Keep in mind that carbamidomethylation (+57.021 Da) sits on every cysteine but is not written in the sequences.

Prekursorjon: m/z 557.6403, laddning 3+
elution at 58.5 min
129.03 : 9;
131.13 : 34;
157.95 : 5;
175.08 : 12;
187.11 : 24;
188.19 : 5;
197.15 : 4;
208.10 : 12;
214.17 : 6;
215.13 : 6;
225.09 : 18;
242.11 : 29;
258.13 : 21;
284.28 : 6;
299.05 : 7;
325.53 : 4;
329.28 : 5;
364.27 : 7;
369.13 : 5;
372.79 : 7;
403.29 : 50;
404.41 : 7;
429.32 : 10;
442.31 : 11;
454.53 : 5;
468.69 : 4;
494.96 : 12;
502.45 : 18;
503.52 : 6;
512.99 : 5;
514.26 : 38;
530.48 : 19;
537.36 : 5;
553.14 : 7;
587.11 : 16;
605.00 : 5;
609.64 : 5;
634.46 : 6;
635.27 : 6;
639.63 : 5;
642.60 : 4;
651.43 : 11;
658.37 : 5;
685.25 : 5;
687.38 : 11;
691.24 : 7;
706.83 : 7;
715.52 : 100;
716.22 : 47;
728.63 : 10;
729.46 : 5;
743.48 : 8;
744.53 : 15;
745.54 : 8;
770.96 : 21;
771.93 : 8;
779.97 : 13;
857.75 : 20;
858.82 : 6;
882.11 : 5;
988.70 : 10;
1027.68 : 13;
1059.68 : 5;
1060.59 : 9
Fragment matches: 175.08 = y1, 403.29 = y3, 502.45 = y4, 744.53 = y6, 372.79 = y6(2+), 857.75 = y7, 429.32 = y7(2+), 988.70 = y8, 494.96 = y8(2+), 1059.68 = y9, 530.48 = y9(2+), 587.11 = y10(2+), 651.43 = y11(2+), 715.52 = y13(2+), 242.11 = b2, 514.26 = y14-18(3+), 225.09 = b2-17, 214.17 = a2, 404.41 = y3 isotope, 503.52 = y4 isotope, 745.54 = y6 isotope, 858.82 = y7 isotope
Call: LQGAEIAMINKVPMR, 99%
Modified residues: none
Precursor mass error: -1.0 ppm
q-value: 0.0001
Observed mass: 1669.899 Da

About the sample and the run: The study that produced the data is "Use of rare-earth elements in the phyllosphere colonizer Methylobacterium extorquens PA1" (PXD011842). The sample analysed here came from Methylorubrum extorquens PA1. Experimental condition: strain: PA1; material: bacterial cells. Digestion was done with trypsin. Mass spectrometer: Orbitrap Fusion. Fragmentation method: HCD. Fragment tolerance: 0.5 m/z.